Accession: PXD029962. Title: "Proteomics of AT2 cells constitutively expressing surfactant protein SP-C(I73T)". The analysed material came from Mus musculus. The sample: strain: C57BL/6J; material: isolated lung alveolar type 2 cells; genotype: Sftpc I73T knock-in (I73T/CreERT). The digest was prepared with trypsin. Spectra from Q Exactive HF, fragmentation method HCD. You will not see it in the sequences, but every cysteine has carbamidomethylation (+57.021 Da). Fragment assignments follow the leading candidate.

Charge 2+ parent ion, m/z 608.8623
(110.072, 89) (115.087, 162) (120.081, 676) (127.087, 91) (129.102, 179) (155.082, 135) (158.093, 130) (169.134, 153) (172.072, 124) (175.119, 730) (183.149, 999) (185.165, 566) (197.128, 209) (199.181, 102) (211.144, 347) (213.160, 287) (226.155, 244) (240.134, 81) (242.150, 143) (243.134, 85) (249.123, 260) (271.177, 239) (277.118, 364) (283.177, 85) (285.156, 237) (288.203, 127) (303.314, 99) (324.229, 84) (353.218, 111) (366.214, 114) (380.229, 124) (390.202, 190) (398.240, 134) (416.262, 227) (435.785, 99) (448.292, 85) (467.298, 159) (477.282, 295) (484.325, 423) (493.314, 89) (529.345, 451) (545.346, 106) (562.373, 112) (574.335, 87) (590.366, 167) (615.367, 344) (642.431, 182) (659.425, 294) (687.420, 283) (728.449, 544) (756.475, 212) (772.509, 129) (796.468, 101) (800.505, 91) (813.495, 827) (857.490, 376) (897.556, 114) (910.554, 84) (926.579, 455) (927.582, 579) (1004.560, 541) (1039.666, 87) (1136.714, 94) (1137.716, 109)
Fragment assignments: Imm-F 120.08, y1-NH3 158.09, y1 175.12, a2 185.17, b2 213.16, y2-NH3 271.18, y2 288.20, internal-LFE 390.20, y4-NH3 467.30, y4 484.33, y5 615.37, y6 728.45, y7 857.49, y8 1004.56
Interpretation: VLFELMPVIR
Reliability: 0.99
Modifications: none | Molecular formula: C58H97N13O13S | Precursor mass error: +4.2 ppm | Explained intensity: 35% | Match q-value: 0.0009 | Observed mass: 1215.710 Da | Order not shown by the fragments: V1-L2, P7-V8